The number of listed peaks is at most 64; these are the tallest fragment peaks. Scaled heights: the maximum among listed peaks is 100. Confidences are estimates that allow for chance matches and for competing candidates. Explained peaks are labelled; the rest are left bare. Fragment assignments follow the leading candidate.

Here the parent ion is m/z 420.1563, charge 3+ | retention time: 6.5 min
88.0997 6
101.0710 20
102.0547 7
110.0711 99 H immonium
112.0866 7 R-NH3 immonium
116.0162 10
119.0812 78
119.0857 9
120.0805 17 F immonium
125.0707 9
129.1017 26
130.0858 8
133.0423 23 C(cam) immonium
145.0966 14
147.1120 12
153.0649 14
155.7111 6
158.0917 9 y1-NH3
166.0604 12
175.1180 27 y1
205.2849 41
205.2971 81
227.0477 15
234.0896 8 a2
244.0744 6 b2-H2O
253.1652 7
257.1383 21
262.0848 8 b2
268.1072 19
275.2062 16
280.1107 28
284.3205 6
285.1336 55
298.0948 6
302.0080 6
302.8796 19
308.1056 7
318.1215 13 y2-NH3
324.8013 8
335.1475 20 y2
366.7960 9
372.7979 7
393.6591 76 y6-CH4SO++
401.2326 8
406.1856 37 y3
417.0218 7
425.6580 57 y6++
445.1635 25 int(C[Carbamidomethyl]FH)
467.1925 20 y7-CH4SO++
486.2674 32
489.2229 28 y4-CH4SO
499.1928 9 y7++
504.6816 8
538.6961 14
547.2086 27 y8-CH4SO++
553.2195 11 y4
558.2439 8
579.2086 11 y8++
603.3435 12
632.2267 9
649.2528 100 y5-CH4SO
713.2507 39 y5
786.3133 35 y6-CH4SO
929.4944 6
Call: TC[Carbamidomethyl]FHC[Carbamidomethyl]M[Oxidation]AC[Carbamidomethyl]R
Estimated confidence: confident, 99%
Runners-up: none
PTMs: carbamidomethylation on C2, carbamidomethylation on C5, oxidation on M6 and carbamidomethylation on C8
Theoretical neutral mass: 1257.4511 Da
Precursor mass error: -3.2 ppm
Bond coverage: 8 of 8
Protein's organism: Mus musculus
Precursor neutral mass: 1257.447 Da
Residues the ladder does not order: none

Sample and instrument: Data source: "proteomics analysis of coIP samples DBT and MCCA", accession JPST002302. Origin (species): Mus musculus. Sample conditions: genotype: wild type; treatment: anti-MCCA antibody pull-down. The protease here was trypsin. Peptides were fragmented with HCD and the spectra were recorded on Q Exactive.